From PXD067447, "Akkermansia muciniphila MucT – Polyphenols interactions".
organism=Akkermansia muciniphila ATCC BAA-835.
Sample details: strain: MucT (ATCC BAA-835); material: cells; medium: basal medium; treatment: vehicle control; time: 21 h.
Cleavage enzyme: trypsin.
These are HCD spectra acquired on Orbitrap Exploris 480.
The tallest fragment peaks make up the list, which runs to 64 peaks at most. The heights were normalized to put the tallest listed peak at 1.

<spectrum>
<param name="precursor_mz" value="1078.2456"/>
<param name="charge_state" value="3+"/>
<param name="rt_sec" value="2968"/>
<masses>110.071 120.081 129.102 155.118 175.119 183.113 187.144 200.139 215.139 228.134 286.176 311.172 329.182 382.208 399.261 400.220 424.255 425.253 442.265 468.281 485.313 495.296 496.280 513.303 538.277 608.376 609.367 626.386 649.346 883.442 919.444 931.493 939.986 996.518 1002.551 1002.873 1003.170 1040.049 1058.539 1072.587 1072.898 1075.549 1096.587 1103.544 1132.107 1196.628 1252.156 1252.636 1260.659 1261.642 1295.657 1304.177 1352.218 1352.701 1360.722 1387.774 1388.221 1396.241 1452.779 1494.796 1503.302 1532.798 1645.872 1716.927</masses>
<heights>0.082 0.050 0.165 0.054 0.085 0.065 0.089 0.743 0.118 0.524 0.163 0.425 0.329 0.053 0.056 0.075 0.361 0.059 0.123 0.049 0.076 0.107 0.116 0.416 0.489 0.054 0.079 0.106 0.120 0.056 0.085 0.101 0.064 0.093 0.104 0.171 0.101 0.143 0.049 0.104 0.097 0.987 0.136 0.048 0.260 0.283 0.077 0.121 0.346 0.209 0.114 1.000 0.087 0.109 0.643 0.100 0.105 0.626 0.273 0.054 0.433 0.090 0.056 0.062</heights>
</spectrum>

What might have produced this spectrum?
NITLALSQEALSLIIKNGYDPQYGARPMR
P(correct): 0.99

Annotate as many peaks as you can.
1304.177 is y23++ | 1075.549 is y9+ | 200.139 is a2+ | 1360.722 is y24++ | 1396.241 is y25++ | 228.134 is b2+ | 538.277 is y9++ | 1503.302 is y27++ | 311.172 is b3-H2O+ | 513.303 is b5+ | 424.255 is b4-H2O+ | 1260.659 is y22++ | 329.182 is b3+ | 1196.628 is y21++ | 1452.779 is y26++ | 1132.107 is y20++ | 286.176 is int. TLA | 1040.049 is y18++ | 1096.587 is y19++ | 442.265 is b4+ | 215.139 is int. IT | 496.280 is b5-NH3+ | 1295.657 is y23-NH3++ | 495.296 is b5-H2O+ | 626.386 is b6+ | 996.518 is y17++ | 187.144 is int. IT-CO | 1352.218 is y24-NH3++ | 175.119 is y1+ | 609.367 is b6-NH3+ | 1252.156 is y22-NH3++ | 485.313 is a5+ | 400.220 is int. ALSQ | 939.986 is y16++ | 883.442 is y15++ | 399.261 is int. ITLA | 608.376 is b6-H2O+ | 1494.796 is y27-NH3++

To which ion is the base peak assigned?
The signal at m/z 1304.177 is annotated y23++: the last 23 residues (SQEALSLIIKNGYDPQYGARPMR), charge 2+.

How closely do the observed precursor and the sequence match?
The theoretical value, m/z 1078.2431, yields a relative error of +2.3 ppm.

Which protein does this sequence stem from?
ATPase AAA-2 domain protein (Amuc_0059, B2ULB6), residues 768 to 796.

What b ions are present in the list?
b2, b3, b4, b5 and b6.